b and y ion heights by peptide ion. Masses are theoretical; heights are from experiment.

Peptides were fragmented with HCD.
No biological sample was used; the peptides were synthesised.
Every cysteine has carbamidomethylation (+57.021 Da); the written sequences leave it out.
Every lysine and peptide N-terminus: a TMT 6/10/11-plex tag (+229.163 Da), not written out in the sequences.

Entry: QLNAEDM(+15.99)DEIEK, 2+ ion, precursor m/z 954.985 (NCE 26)
358.229[666] = b1 / 376.276[666] = y1 / 471.313[333] = b2 / 505.318[333] = y2 / 585.356[333] = b3 / 747.445[666] = y4 / 785.435[333] = b5 / 900.462[999] = b6
1009.507[333] = y6

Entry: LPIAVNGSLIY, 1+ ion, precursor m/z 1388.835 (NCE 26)
343.254[190] = b1 / 440.307[10] = b2 / 553.391[150] = b3 / 624.428[220] = b4 / 723.497[380] = b5 / 765.414[10] = y7 / 836.451[10] = y8 / 837.540[230] = b6
894.561[100] = b7 / 981.593[260] = b8 / 1046.588[340] = y10 / 1094.677[599] = b9 / 1207.761[999] = b10

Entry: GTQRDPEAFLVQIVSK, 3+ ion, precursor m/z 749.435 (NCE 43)
287.192[30] = b1 / 336.703[90] = b4²⁺ / 376.276[450] = y1 / 388.239[50] = b2 / 394.217[719] = b5²⁺ / 442.743[20] = b6²⁺ / 463.308[999] = y2 / 507.264[450] = b7²⁺
516.298[60] = b3 / 542.783[480] = b8²⁺ / 562.376[839] = y3 / 616.317[989] = b9²⁺ / 672.859[749] = b10²⁺ / 675.460[390] = y4 / 722.393[320] = b11²⁺ / 786.423[260] = b12²⁺
787.426[170] = b5 / 803.519[200] = y5 / 842.965[20] = b13²⁺ / 902.587[110] = y6 / 1013.521[70] = b7 / 1015.671[30] = y7 / 1084.558[70] = b8 / 1231.627[90] = b9
1344.711[70] = b10 / 1443.779[20] = b11 / 1571.838[10] = b12

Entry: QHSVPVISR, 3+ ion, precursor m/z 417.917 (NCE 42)
175.119[470] = y1 / 248.147[639] = b2²⁺ / 262.151[130] = y2 / 286.182[60] = y5²⁺ / 291.664[330] = b3²⁺ / 358.229[999] = b1 / 375.235[370] = y3 / 474.303[300] = y4
495.288[410] = b2 / 571.356[679] = y5 / 582.320[190] = b3 / 670.425[20] = y6 / 757.457[30] = y7